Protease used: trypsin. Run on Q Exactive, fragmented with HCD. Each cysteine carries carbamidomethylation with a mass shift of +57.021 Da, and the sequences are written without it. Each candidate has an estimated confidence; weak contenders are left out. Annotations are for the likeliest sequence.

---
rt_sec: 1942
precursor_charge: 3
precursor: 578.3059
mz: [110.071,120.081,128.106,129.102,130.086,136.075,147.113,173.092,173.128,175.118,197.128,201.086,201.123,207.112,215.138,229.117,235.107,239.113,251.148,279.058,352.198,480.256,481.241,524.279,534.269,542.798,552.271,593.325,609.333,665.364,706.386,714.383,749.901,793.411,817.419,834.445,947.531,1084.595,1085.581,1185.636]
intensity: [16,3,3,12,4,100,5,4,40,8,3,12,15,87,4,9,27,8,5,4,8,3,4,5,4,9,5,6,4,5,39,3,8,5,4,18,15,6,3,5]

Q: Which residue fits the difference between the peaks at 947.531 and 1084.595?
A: The interval measures 137.064 and matches histidine (H), residue mass 137.059.

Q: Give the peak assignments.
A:
m/z 175.118: y1
m/z 609.333: y5
m/z 706.386: y6
m/z 834.445: y7
m/z 947.531: y8
m/z 1084.595: y9
m/z 542.798: y9²⁺
m/z 1185.636: y10
m/z 593.325: y10²⁺
m/z 714.383: y12²⁺
m/z 749.901: y13²⁺
m/z 235.107: b2
m/z 817.419: y7-NH3
m/z 207.112: a2
m/z 173.092: internal-AE-CO
m/z 197.128: internal-IT-H2O
m/z 201.086: internal-AE
m/z 215.138: internal-IT
m/z 239.113: internal-TH
m/z 251.148: internal-HL
m/z 352.198: internal-ITH
m/z 480.256: internal-THLQ
m/z 481.241: internal-EITH
m/z 110.071: Imm-H
m/z 136.075: Imm-Y

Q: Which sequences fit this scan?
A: AYAEITHLQPGTLYR
Conf.: secure, 99%

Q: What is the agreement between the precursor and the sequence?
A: Expected m/z 578.3054; deviation +0.8 ppm.

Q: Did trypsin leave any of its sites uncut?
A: There are none.

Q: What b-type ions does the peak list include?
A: b2.

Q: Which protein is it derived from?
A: Fibronectin (LOC106593628, A0ABM3D587), residues 969 to 983 (other genes whose proteins hold it: 1).